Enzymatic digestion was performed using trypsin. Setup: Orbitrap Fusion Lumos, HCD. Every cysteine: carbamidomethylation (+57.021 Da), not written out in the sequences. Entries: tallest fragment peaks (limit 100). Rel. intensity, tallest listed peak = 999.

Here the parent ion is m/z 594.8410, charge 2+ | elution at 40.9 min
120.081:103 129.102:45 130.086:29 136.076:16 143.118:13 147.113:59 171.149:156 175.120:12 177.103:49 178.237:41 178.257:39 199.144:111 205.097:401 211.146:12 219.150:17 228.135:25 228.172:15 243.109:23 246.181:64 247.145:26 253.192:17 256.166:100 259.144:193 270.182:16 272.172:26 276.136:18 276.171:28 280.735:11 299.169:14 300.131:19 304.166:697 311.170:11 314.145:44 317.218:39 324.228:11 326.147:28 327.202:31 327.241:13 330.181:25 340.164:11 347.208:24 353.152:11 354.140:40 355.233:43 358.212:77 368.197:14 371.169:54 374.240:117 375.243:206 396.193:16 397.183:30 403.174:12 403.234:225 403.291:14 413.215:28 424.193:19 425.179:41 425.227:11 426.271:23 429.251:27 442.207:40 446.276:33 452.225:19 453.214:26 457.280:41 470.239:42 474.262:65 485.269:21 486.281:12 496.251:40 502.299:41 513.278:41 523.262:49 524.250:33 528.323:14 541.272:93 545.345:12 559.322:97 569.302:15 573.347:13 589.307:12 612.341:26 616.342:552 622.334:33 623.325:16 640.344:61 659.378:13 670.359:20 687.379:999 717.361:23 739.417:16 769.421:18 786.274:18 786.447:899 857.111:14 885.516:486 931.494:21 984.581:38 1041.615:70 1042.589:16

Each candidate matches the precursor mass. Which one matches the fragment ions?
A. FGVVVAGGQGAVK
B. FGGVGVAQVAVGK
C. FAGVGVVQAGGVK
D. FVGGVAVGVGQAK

Answer: A
Matches (b and y ions) = 15 for A, 5 for B, 6 for C and 10 for D.

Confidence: 0.99
Fragment annotation:
120.081  F immonium
129.102  y1-H2O+
130.086  y1-NH3+
147.113  y1+
171.149  VV-CO internal
177.103  a2+
199.144  VV internal
205.097  b2+
228.135  VAG internal
228.172  y2-H2O+
243.109  GGQ internal
246.181  y2+
256.166  GVV internal
270.182  VVA internal
276.171  a3+
300.131  GGQG internal
304.166  b3+
314.145  AGGQ internal
317.218  y3+
327.202  VVAG internal
355.233  GVVV internal
374.240  y4+
403.234  b4+
485.269  y5-NH3+
502.299  b5+
559.322  y6+
616.342  y7+
687.379  b8+
769.421  y9-NH3+
786.447  y9+
885.516  y10+
984.581  y11+
1041.615  y12+